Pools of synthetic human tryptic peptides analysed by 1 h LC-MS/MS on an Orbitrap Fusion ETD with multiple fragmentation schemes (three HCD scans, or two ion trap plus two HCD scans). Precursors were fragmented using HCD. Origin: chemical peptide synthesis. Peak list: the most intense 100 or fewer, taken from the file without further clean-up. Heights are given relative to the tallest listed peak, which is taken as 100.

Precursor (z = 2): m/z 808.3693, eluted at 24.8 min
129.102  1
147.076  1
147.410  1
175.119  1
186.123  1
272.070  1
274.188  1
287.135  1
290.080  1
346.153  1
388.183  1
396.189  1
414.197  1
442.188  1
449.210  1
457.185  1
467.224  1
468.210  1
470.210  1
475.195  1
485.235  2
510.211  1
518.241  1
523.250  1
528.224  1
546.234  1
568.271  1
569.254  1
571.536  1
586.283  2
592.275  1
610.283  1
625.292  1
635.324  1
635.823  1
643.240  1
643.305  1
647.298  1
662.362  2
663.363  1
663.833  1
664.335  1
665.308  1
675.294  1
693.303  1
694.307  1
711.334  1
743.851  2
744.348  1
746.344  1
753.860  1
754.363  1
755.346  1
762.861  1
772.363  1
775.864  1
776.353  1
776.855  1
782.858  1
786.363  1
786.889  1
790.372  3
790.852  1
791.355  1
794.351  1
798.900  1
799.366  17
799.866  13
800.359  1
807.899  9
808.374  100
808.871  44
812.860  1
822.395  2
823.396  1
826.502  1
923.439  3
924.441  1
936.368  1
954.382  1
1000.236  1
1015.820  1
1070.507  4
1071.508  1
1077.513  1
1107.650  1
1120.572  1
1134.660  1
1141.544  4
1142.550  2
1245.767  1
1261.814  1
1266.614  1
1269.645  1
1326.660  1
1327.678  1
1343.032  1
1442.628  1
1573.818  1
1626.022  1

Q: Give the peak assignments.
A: [(175.119, "y1"), (274.188, "y2"), (662.362, "y5"), (822.395, "y6"), (923.439, "y7"), (1070.507, "y8"), (1141.544, "y9"), (1269.645, "y10"), (635.324, "y10²⁺"), (1326.660, "y11"), (663.833, "y11²⁺"), (743.851, "y12²⁺"), (290.080, "b2"), (475.195, "b4"), (546.234, "b5"), (693.303, "b6"), (794.351, "b7"), (954.382, "b8"), (272.070, "b2-H2O"), (457.185, "b4-H2O"), (528.224, "b5-H2O"), (675.294, "b6-H2O"), (936.368, "b8-H2O"), (518.241, "a5"), (665.308, "a6"), (799.366, "precursor-H2O²⁺"), (808.374, "precursor²⁺"), (186.123, "internal-GK"), (346.153, "internal-C(cam)GK"), (635.823, "y10²⁺ M+1"), (663.363, "y5 M+1"), (664.335, "y11²⁺ M+1"), (694.307, "b6 M+1"), (744.348, "y12²⁺ M+1"), (799.866, "precursor-H2O²⁺ M+1"), (808.871, "precursor²⁺ M+1"), (823.396, "y6 M+1"), (924.441, "y7 M+1"), (1071.508, "y8 M+1"), (1142.550, "y9 M+1")]

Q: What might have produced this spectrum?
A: EC(cam)GKAFTC(cam)PQYVR
Estimated probability: 0.99
Close rivals: none